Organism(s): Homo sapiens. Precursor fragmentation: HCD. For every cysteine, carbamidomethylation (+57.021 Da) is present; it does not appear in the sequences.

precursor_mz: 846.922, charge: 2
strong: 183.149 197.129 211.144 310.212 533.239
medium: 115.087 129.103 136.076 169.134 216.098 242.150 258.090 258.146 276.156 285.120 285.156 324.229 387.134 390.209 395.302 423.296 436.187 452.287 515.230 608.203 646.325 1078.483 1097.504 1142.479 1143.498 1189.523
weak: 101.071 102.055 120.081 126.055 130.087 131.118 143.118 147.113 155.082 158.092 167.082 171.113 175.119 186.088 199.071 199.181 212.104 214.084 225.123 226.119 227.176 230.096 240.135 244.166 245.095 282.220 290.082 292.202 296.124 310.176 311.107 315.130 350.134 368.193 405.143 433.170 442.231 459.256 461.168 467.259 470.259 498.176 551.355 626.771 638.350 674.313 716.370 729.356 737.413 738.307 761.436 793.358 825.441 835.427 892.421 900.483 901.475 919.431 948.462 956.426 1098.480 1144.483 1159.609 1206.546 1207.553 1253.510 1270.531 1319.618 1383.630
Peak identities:
y(1)	147.113
y(2)	276.156
y(3)	436.187
y(4)	533.239
y(5)	646.325
y(6)	793.358
y(7)	956.426
y(9)	1142.479
y(11)	1383.630
b(2)	197.129
b(3)	310.212
b(4)	423.296
b(5)	551.355
b(7)	737.413
b(8)	900.483
y(1)-H2O	129.103
y(1)-NH3	130.087
y(2)-H2O	258.146
y(4)-H2O	515.230
y(6)-CH4SO	729.356
y(7)-CH4SO	892.421
y(9)-CH4SO	1078.483
y(10)-CH4SO	1206.546
y(10)-NH3	1253.510
y(10)-H2O²⁺	626.771
b(3)-H2O	292.202
a(2)	169.134
a(3)	282.220
a(4)	395.302
QG-CO internal	158.092
PL-CO internal	183.149
QG internal	186.088
LI-CO internal	199.181
PL internal	211.144
LI internal	227.176
PC-CO internal	230.096
IQ internal	242.150
PC internal	258.090
CE internal	290.082
YM(ox) internal	311.107
QGE internal	315.130
PLI internal	324.229
GEY internal	350.134
PCE internal	387.134
PLIQ internal	452.287
PLIQGE internal	638.350
imm(Q)	101.071
imm(E)	102.055
imm(Y)	136.076
Peptide candidates:
* VPLIQGEYM(ox)IPCEK (confident)
Modifications: oxidation on M9; Formula: C75H121N17O23S2; Theoretical neutral mass: 1691.8263 Da; Cleavages seen: 11 of 13; Protein: Cathepsin D (CTSD, P07339); Location: 318-331; Observed mass: 1691.829 Da; Order not shown by the fragments: V1-P2, G6-E7